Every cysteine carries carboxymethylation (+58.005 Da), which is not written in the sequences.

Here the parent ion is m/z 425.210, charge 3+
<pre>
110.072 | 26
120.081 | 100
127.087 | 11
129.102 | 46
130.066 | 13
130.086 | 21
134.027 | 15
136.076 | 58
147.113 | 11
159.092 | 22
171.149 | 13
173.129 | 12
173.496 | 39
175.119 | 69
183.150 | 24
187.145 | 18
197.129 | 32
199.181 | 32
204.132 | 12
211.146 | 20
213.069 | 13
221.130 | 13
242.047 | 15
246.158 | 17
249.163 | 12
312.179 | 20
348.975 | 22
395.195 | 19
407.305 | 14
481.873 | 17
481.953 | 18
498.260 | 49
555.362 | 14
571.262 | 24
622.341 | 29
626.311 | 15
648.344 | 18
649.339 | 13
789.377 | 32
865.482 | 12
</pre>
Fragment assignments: 175.119 y1, 312.179 y2, 498.260 y3, 626.311 y4, 789.377 y5, 395.195 y5++, 134.027 a1, 110.072 imm H, 136.076 imm Y, 159.092 imm W
What it could be:
#1 CPLLYQWHR | very strong
PTMs: only the fixed ones; Elemental formula: C59H84N16O14S; Monoisotopic mass: 1272.6074 Da; Share of listed intensity explained: 33%; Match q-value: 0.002; Protein: LanC-like protein 2 (LANCL2, Q9NS86); Location: 248-256; Precursor neutral mass: 1272.608 Da

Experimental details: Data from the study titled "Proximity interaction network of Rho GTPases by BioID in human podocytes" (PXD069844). The sample originates from Homo sapiens. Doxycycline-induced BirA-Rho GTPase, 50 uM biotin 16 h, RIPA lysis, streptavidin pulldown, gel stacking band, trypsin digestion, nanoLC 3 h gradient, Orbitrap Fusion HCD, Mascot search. Recorded for this sample: material: immortalized podocytes, streptavidin pulldown; treatment: BioID bait Rac1; genotype: wild type. Proteolytic enzyme: trypsin. Instrument | Orbitrap Fusion.